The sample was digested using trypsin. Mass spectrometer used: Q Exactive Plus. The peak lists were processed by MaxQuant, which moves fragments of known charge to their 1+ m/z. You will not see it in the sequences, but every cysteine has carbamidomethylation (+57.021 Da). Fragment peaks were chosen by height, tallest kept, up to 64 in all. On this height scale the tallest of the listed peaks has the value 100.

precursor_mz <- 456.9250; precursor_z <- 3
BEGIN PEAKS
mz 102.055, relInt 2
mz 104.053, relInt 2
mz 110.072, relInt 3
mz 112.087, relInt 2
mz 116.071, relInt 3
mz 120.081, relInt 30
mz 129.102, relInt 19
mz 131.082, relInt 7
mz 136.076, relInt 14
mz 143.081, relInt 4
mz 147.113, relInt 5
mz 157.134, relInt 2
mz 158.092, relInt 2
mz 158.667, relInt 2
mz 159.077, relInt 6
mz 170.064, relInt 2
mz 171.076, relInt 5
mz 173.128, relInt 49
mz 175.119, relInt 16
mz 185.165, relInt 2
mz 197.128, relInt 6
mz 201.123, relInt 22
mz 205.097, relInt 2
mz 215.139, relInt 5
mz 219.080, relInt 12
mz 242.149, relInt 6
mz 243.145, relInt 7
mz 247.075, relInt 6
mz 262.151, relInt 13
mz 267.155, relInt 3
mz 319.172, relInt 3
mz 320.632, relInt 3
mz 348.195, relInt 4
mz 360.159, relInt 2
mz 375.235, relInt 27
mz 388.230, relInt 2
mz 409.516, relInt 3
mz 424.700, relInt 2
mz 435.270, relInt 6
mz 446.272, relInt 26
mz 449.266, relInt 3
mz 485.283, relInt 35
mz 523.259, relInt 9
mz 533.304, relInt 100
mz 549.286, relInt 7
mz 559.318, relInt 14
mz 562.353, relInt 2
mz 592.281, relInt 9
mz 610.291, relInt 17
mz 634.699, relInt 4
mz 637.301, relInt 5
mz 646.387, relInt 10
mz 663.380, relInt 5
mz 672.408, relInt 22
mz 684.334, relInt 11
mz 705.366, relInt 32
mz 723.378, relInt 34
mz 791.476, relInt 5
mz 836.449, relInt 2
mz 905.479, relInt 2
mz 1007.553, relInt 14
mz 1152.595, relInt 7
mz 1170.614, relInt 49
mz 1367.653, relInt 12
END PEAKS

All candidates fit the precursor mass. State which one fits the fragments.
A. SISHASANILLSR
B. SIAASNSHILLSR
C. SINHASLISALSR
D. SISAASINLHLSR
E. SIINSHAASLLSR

C

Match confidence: very strong
Assignments: imm H (110.072), imm R-NH3 (112.087), internal AS-CO (131.082), y1-NH3 (158.092), internal AS (159.077), a2 (173.128), y1 (175.119), b2 (201.123), y2 (262.151), y5++ (267.155), y3 (375.235), y4 (446.272), b5 (523.259), y5 (533.304), b6-H2O (592.281), b6 (610.291), y6 (646.387), b7-H2O (705.366), b7 (723.378), b9-H2O (905.479)